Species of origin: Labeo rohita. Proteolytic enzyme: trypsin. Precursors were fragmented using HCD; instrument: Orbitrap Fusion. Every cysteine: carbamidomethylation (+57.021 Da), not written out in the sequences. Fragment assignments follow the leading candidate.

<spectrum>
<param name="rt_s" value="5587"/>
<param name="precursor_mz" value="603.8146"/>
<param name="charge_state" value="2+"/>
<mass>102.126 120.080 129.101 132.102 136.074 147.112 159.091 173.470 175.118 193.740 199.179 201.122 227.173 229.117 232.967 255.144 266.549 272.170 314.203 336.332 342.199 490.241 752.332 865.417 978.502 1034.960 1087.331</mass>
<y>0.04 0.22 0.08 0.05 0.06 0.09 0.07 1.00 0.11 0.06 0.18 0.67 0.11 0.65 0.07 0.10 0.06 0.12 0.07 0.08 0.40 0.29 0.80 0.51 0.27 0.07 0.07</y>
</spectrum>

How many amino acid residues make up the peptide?
10 residues.

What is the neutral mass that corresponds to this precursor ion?
1205.615 Da. Working: subtract the proton mass 1.00728 from the m/z, then multiply by 2.

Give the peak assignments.
120.080 imm. F, 175.118 y1, 199.179 int(LL-CO), 201.122 a2, 227.173 int(LL), 229.117 b2, 255.144 y2-NH3, 272.170 y2, 314.203 a3, 342.199 b3, 490.241 y4, 752.332 y6, 865.417 y7, 978.502 y8

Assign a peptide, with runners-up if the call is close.
DLLLFDSMPR (confidence 0.99)

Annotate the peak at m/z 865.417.
m/z 865.417 is identified as y7, representing the last 7 residues (LFDSMPR), charge 1+.

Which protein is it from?
Beta-1-syntrophin (ROHU_005740, A0A498NA63), residues 329 to 338 (not unique: other genes encoding it, 1).

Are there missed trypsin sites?
Missed cleavages: none.